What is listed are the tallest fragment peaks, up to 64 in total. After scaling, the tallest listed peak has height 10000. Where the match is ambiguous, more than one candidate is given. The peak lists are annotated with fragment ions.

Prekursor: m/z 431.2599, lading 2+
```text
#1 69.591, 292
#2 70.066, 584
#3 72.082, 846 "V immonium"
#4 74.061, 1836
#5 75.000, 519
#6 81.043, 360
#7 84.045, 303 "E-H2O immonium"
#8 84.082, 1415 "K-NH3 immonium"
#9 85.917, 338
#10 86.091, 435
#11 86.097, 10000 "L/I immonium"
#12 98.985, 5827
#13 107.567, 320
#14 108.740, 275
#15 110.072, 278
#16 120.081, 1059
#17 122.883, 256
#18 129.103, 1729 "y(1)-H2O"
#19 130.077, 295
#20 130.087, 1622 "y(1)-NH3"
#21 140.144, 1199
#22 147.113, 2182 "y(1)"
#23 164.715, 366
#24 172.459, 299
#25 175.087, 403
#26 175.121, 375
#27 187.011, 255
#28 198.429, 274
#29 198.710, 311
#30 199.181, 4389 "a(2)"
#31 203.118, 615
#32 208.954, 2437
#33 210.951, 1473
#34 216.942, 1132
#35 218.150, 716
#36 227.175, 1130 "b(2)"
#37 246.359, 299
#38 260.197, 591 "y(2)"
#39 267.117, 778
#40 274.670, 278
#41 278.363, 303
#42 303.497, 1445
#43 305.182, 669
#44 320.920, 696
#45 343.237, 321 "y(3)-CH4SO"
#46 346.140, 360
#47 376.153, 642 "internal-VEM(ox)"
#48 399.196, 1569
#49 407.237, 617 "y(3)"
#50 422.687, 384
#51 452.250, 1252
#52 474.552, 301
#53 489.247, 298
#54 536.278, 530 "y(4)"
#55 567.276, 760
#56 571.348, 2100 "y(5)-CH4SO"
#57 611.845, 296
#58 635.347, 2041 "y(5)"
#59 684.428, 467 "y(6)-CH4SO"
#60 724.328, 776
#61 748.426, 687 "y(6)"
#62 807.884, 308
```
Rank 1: IIVEM(ox)IK
Estimated confidence: high
Lower-ranked matches: none in contention
Monoisotopic mass: 860.5041 Da
Taxon: Drosophila melanogaster
Precursor neutral mass: 860.505 Da

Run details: The material is from Drosophila melanogaster. The study examines how synthetic foldamers that mimic double-stranded DNA affect the chromatin-bound proteome, with a focus on interference with the origin recognition complex. Drosophila cells were grown with 10 µM foldamer or without foldamer for 48 h, then separated into subcellular fractions for proteomic comparison. Sample details: material: cultured cells; medium: Schneider's Drosophila medium; time: 48 h. The digesting enzyme was trypsin. Instrument: Q Exactive HF (fragmentation by HCD).